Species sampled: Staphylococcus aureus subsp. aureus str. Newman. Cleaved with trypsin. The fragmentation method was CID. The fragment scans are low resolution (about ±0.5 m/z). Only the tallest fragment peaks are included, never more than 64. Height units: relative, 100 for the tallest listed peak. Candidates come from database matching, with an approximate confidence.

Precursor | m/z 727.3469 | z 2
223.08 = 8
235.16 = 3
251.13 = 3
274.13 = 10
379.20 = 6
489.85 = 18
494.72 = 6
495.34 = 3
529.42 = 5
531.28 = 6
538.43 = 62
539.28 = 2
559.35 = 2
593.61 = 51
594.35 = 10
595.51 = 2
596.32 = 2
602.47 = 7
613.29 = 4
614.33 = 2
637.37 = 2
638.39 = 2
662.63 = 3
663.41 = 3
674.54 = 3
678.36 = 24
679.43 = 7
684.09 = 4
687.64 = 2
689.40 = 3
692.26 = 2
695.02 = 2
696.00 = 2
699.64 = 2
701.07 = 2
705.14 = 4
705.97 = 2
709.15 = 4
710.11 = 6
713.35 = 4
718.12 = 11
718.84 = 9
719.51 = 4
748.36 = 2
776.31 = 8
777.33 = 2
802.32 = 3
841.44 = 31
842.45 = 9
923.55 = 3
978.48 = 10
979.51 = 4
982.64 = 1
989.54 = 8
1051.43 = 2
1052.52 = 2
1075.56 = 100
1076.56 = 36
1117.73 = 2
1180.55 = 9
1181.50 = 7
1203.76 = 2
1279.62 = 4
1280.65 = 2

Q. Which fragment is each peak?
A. 274.13 -> y2; 531.28 -> y4; 678.36 -> y5; 841.44 -> y6; 978.48 -> y7; 489.85 -> y7 2+; 1075.56 -> y8; 538.43 -> y8 2+; 602.47 -> y9 2+; 251.13 -> b2; 379.20 -> b3; 613.29 -> b5; 776.31 -> b6; 923.55 -> b7; 1051.43 -> b8; 1180.55 -> b9; 1279.62 -> b10; 223.08 -> a2; 718.12 -> precursor-H2O 2+; 614.33 -> b5 isotope; 679.43 -> y5 isotope; 777.33 -> b6 isotope; 842.45 -> y6 isotope; 979.51 -> y7 isotope; 1076.56 -> y8 isotope; 1181.50 -> b9 isotope; 1280.65 -> b10 isotope

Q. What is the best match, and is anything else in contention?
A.
* SYQPHYFQEVR (confident, 99%)

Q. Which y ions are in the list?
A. y2, y4, y5, y6, y7, y8 and y9.

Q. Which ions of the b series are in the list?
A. b2, b3, b5, b6, b7, b8, b9 and b10.

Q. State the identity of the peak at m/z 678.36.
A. You are looking at y5 at m/z 678.36, which corresponds to the last 5 residues (FQEVR), charge 1+.

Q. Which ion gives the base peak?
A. m/z 1075.56 is y8: the last 8 residues (PHYFQEVR), charge 1+.